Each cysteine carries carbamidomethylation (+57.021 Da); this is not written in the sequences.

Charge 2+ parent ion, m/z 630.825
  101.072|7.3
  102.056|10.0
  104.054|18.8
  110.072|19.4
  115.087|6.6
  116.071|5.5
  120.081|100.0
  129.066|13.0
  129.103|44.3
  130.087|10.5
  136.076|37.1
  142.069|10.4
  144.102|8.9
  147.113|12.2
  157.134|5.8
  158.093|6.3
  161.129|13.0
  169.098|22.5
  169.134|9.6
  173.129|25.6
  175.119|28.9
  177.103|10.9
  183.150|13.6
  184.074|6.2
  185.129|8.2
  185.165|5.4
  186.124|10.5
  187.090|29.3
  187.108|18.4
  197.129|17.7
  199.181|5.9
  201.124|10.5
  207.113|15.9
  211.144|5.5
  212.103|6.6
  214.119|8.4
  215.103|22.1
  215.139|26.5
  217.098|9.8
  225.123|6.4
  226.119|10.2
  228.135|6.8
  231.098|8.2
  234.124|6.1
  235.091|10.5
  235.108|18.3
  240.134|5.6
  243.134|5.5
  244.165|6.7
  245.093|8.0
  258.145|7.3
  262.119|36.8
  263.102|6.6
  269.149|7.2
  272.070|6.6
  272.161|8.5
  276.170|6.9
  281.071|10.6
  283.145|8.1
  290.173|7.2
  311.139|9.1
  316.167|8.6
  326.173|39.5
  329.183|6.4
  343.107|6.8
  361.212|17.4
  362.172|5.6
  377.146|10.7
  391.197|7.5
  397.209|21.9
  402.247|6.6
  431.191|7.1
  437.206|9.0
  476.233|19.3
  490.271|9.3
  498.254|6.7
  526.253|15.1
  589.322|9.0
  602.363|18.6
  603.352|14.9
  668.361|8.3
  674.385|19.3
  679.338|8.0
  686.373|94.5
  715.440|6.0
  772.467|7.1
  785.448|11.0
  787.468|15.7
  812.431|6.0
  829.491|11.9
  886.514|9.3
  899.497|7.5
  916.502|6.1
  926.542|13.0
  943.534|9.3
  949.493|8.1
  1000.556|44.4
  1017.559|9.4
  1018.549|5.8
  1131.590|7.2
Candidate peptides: {"VDFNVPLDAE[Methyl]K": "90%"}
PTMs: methylation on E10
Monoisotopic mass: 1259.6398 Da
Intensity explained: 33%
Cleavages seen: 9 of 10
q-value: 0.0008
Source protein: Phosphoglycerate kinase (pgk-1, P38667)
Location: 23-33
Protein's organism: Neurospora crassa
Neutral mass: 1259.635 Da
What each peak is:
m/z 147.113: y1
m/z 290.173: y2
m/z 361.212: y3
m/z 476.233: y4
m/z 589.322: y5
m/z 686.373: y6
m/z 785.448: y7
m/z 899.497: y8
m/z 215.103: b2
m/z 362.172: b3
m/z 129.103: y1-H2O
m/z 130.087: y1-NH3
m/z 272.161: y2-H2O
m/z 668.361: y6-H2O
m/z 187.108: a2
m/z 326.173: internal PLD
m/z 377.146: internal DFN
m/z 397.209: internal PLDA
m/z 120.081: immonium F

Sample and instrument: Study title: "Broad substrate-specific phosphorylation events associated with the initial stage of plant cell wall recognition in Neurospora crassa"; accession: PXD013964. This one is from Neurospora crassa. Conditions of this sample: strain: FGSC 2489; genotype: wild type; medium: Vogel's salts, pre-grown on 2% sucrose; treatment: cellobiose; dose: 0.5%; time: 2 minute. Proteins were proteolysed with trypsin. Which instrument? Q Exactive.